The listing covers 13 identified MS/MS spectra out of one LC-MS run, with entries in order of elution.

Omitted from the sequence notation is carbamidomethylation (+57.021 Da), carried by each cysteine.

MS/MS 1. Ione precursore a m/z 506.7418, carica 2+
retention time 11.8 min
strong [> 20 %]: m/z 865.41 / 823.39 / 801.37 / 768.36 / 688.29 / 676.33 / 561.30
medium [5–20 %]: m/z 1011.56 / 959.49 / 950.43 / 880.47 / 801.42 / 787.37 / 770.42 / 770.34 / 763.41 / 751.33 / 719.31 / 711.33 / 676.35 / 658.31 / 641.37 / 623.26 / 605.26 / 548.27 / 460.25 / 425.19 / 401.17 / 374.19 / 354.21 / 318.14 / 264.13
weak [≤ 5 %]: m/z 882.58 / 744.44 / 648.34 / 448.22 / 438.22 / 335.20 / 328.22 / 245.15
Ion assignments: internal PGY = 318.14 | y5 = 548.27 | b6-H2O = 605.26 | y6 = 711.33 | y7-NH3 = 751.33 | y7 = 768.36 | y8 = 865.41
Best hit: FPGYSAENK (very high)
Matched intensity: 27%

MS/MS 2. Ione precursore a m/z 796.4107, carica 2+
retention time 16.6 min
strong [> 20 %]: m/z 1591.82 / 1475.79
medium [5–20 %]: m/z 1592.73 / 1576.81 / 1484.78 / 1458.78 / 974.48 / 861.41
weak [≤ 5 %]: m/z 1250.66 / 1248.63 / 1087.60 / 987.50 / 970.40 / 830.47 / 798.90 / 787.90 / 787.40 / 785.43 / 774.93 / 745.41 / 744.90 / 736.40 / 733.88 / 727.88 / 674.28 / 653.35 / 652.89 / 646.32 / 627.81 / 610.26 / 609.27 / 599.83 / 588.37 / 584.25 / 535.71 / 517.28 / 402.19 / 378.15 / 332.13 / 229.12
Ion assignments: y4 = 517.28 | y10-NH3(2+) = 599.83 | p-H2O(2+) = 787.40 | p-NH3(2+) = 787.90 | y7 = 861.41 | b8 = 974.48 | p = 1591.82
Best hit: FDNIKIENTVENR (high)
Matched intensity: 45%; Species: Plasmodium berghei

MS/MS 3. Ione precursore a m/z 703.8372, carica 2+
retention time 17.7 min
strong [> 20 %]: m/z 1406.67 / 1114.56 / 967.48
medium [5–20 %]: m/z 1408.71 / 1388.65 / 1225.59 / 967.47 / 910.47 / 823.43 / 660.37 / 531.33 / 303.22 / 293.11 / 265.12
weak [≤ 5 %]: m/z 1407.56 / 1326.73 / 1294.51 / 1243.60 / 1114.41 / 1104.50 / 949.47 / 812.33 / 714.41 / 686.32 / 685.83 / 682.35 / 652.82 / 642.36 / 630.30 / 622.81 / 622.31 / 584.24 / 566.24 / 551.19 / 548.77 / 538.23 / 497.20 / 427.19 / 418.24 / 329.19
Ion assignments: a2 = 265.12 | b2 = 293.11 | y2 = 303.22 | y3 = 418.24 | b4 = 497.20 | y4 = 531.33 | y9-H2O(2+) = 548.77 | b5 = 584.24 | y10(2+) = 622.31 | y10(2+) isotope = 622.81 | y5-H2O = 642.36 | y5 = 660.37 | y6 = 823.43 | y7 = 910.47 | y8-H2O = 949.47 | y8 = 967.48 | y9 = 1114.56 | y10-H2O = 1225.59 | y10 = 1243.60 | p = 1406.67
Best hit: YEFGSYEIDKR (very high)
Matched intensity: 80%; Species: Plasmodium berghei

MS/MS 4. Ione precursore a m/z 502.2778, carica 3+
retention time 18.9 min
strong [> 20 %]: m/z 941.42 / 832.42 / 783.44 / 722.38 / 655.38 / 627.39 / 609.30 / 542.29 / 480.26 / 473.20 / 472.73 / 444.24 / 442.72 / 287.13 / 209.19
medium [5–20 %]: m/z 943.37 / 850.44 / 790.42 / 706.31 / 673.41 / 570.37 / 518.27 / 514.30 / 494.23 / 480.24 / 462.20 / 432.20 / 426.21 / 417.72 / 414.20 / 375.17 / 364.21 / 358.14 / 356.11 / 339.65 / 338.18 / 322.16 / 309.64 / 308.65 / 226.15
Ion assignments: y2 = 338.18 | y4 = 480.26 | b5 = 542.29 | y5 = 609.30 | a6 = 627.39 | b6 = 655.38 | y6 = 722.38 | b7 = 783.44 | y7 = 850.44
Best hit: KENVALQLEAAYR (very high)
Matched intensity: 43%

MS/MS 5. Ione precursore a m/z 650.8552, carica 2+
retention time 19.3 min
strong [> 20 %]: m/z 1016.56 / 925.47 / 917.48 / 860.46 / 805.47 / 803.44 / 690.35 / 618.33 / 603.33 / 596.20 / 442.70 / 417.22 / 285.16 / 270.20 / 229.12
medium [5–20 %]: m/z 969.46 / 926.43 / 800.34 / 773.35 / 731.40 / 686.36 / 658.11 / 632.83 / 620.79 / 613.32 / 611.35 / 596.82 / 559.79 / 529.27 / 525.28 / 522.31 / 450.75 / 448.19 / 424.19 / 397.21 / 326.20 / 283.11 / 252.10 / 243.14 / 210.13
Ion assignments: b3 = 285.16 | y4 = 417.22 | y6 = 603.33 | b6 = 611.35 | y7 = 690.35 | y8 = 803.44 | y9 = 917.48 | y10 = 1016.56
Best hit: GNIVNLSSVAGNR (very high)
Matched intensity: 36%

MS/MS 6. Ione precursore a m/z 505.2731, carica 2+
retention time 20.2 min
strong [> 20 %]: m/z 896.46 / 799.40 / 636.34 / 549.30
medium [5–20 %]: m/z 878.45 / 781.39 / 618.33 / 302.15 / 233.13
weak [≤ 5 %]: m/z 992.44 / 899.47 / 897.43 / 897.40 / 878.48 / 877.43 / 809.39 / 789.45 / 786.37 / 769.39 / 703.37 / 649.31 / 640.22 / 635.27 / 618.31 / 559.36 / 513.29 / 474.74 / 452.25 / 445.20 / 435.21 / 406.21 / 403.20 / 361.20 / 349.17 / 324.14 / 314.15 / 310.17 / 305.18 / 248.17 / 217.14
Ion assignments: y3 = 305.18 | internal PFGT = 403.20 | y4 = 452.25 | y5 = 549.30 | y6-H2O = 618.33 | y6 = 636.34 | y7-H2O = 781.39 | y7 = 799.40 | y8-H2O = 878.45 | y8 = 896.46
Best hit: LPYSPFGTK (very high)
Matched intensity: 77%

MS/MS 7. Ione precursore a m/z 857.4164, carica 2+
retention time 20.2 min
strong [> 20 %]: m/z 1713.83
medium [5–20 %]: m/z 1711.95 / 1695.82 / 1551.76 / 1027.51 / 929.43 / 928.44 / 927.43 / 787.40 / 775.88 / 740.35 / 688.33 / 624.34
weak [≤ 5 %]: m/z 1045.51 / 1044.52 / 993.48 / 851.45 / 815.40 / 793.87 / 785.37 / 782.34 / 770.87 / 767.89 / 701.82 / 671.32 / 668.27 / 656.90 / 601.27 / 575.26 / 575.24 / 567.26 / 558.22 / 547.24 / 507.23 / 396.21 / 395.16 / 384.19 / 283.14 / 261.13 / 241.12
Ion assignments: b5-NH3 = 558.22 | b5 = 575.24 | b6 = 688.33 | y13(2+) = 775.88 | b7 = 787.40 | y7 = 927.43 | b9-NH3 = 1027.51 | b9 = 1044.52 | p = 1713.83
Best hit: YPNAELVWAQEEHK (high)
Matched intensity: 55%

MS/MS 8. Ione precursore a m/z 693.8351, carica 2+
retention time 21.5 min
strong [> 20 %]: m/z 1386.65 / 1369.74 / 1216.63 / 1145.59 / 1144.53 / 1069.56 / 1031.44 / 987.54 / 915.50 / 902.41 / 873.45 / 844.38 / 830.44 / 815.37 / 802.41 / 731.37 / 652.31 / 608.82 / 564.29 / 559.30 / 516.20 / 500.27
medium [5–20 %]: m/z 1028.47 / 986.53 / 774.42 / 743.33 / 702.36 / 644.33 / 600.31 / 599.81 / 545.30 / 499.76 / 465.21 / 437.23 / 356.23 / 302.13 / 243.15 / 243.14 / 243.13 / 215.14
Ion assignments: a2 = 215.14 | b2 = 243.13 | y6 = 652.31 | y7 = 815.37 | y8 = 902.41 | y9 = 1031.44 | y10 = 1144.53 | p = 1386.65
Best hit: EIIESYGSDAFR (high)
Matched intensity: 33%; Species: Plasmodium berghei

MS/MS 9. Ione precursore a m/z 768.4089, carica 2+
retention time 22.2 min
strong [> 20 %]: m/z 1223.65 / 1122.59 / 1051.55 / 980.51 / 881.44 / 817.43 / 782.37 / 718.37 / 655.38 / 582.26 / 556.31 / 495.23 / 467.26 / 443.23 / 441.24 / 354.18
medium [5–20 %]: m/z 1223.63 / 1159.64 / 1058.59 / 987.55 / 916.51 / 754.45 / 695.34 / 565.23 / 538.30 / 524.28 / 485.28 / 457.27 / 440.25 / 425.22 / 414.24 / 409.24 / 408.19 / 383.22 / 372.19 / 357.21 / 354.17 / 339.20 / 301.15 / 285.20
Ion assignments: internal AAIT = 357.21 | y3 = 408.19 | b5 = 414.24 | b6-H2O = 467.26 | b6 = 485.28 | y4 = 495.23 | b7-H2O = 538.30 | b7 = 556.31 | y5-NH3 = 565.23 | y5 = 582.26 | b8 = 655.38 | y6 = 695.34 | y7-CH4SO = 718.37 | b9 = 754.45 | y7 = 782.37 | y8 = 881.44 | y9-CH4SO = 916.51 | y9 = 980.51 | y10-CH4SO = 987.55 | y10 = 1051.55 | y11-CH4SO = 1058.59 | y11 = 1122.59 | y12-CH4SO = 1159.64 | y12 = 1223.63
Best hit: GAAITAAVVSLSSNM[Oxidation]K (very high)
Matched intensity: 74%; Species: Plasmodium berghei

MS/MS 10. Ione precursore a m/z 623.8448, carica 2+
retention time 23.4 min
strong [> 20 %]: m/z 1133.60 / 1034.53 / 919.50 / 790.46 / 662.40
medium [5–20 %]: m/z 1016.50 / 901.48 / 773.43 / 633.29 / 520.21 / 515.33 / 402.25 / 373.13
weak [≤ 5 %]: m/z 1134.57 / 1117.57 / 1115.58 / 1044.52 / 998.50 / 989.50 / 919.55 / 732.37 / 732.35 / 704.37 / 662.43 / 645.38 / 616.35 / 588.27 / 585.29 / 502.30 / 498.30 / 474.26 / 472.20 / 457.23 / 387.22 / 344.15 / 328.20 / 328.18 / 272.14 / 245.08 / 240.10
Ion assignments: y2-NH3 = 272.14 | b3 = 328.18 | internal VDE = 344.15 | internal DEQ = 373.13 | y6-NH3(2+) = 387.22 | y3 = 402.25 | b4 = 457.23 | internal VDEQ = 472.20 | y4-NH3 = 498.30 | internal QFLL = 502.30 | y4 = 515.33 | internal DEQF = 520.21 | b5 = 585.29 | y5-NH3 = 645.38 | y5 = 662.40 | y6-NH3 = 773.43 | y6 = 790.46 | y7-H2O = 901.48 | y7 = 919.50 | y8 = 1034.53 | y9-H2O = 1115.58 | y9 = 1133.60
Best hit: IVDEQFLLNR (very high)
Matched intensity: 82%

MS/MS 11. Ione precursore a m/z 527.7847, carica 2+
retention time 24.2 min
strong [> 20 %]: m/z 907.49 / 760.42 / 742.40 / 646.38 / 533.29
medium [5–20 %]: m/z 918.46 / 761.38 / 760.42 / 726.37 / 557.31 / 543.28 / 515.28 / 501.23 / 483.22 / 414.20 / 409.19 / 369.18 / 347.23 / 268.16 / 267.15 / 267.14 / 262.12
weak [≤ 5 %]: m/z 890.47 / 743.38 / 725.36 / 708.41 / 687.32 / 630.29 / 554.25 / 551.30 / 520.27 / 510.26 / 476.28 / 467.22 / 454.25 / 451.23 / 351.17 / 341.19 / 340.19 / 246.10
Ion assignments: y5(2+) = 267.15 | y3 = 347.23 | b3 = 409.19 | internal NLGE = 414.20 | y8(2+) = 454.25 | y4 = 476.28 | y5-H2O = 515.28 | y5 = 533.29 | y6 = 646.38 | y7-H2O = 742.40 | y7 = 760.42 | y8-NH3 = 890.47 | y8 = 907.49
Best hit: FFNLGESIK (very high)
Matched intensity: 66%; Species: Plasmodium berghei

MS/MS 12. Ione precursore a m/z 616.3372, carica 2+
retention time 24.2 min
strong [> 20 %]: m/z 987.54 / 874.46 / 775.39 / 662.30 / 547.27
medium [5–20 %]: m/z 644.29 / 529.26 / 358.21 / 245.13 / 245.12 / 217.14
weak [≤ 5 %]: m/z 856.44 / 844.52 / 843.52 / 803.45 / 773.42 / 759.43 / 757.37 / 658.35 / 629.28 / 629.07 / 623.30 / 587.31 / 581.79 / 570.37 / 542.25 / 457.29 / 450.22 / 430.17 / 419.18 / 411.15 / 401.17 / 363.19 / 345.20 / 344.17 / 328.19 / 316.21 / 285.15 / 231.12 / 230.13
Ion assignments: b2 = 245.13 | internal VLD = 328.19 | b3 = 358.21 | y3 = 363.19 | y4 = 450.22 | b4 = 457.29 | y5-H2O = 529.26 | y5 = 547.27 | b5 = 570.37 | y6-H2O = 644.29 | y6 = 662.30 | y7-H2O = 757.37 | y7 = 775.39 | y8-H2O = 856.44 | y8 = 874.46 | y9 = 987.54
Best hit: LMIVLDPSESK (very high)
Matched intensity: 81%; Species: Plasmodium berghei

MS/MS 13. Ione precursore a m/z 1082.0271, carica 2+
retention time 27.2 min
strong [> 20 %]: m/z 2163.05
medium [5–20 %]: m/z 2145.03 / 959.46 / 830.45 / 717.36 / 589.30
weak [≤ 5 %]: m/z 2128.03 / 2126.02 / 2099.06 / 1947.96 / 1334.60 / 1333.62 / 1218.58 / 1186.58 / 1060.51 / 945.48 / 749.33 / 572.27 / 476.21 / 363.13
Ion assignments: b3 = 363.13 | b4 = 476.21 | b5-NH3 = 572.27 | b5 = 589.30 | b6 = 717.36 | y6 = 749.33 | b7 = 830.45 | b8 = 945.48 | y8 = 959.46 | y9 = 1060.51 | b11-H2O = 1186.58 | y11 = 1218.58 | y12 = 1333.62 | y17 = 1947.96 | p = 2163.05
Best hit: TNM[Oxidation]LLQLDGTTPICEDIGR (very high)
Matched intensity: 91%

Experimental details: Proteins were subjected to digestion with trypsin. MS used: timsTOF Pro.